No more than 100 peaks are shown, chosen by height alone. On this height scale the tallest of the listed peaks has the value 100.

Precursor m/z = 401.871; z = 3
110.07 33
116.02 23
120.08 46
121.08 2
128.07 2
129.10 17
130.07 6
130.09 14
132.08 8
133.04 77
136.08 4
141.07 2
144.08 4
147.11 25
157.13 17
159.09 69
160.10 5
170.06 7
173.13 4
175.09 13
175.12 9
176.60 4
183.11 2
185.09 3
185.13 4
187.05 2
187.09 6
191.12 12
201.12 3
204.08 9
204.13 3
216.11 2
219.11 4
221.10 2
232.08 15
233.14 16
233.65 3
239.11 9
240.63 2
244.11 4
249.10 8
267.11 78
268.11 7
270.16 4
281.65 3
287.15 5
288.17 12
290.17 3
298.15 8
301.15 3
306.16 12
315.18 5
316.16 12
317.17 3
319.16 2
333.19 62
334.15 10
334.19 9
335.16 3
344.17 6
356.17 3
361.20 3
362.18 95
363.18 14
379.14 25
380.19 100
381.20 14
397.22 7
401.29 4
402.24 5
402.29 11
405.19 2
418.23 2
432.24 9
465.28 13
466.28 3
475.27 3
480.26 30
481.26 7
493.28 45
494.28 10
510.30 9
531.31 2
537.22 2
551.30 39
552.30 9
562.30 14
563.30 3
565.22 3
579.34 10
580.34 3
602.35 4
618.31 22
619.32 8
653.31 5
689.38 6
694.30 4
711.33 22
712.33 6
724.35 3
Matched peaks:
immonium H	110.07
immonium F	120.08
immonium F isotope	121.08
y1-H2O	129.10
y1-NH3	130.09
immonium C(cam)	133.04
y1	147.11
immonium W	159.09
immonium W isotope	160.10
internal AF-CO	191.12
internal C[Carbamidomethyl]A-CO	204.08
internal AF	219.11
internal C[Carbamidomethyl]A	232.08
a2	239.11
y3²⁺	240.63
b2-H2O	249.10
b2	267.11
b2 isotope	268.11
internal FW-CO	306.16
y2-H2O	315.18
y2-NH3	316.16
y2-NH3 isotope	317.17
y2	333.19
internal FW	334.15
y2 isotope	334.19
internal FW isotope	335.16
y5²⁺	356.17
b3-H2O	362.18
b3-H2O isotope	363.18
internal C[Carbamidomethyl]AF	379.14
b3	380.19
b3 isotope	381.20
internal AFW	405.19
a4	465.28
a4 isotope	466.28
b4-H2O	475.27
y3	480.26
y3 isotope	481.26
b4	493.28
b4 isotope	494.28
y4	551.30
y4 isotope	552.30
internal C[Carbamidomethyl]AFW	565.22
b5	653.31
y5-NH3	694.30
y5	711.33
y5 isotope	712.33
b6	724.35
Candidate: HELIC[Carbamidomethyl]AFWK
Probability: 99%
Modified residues: carbamidomethylation on C5
Formula: C57H82N14O13S
Monoisotopic mass: 1202.5907 Da
Share of listed intensity explained: 76%
Backbone bonds with an ion: 7 of 8
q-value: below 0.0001
Protein: Adhesion G protein-coupled receptor E5 (Adgre5, Q9Z0M6)
Species: Mus musculus
Measured neutral mass: 1202.591 Da
Residues the ladder does not order: H1-E2

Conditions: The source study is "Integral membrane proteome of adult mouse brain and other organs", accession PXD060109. organism=Mus musculus. The enzyme used for digestion was trypsin.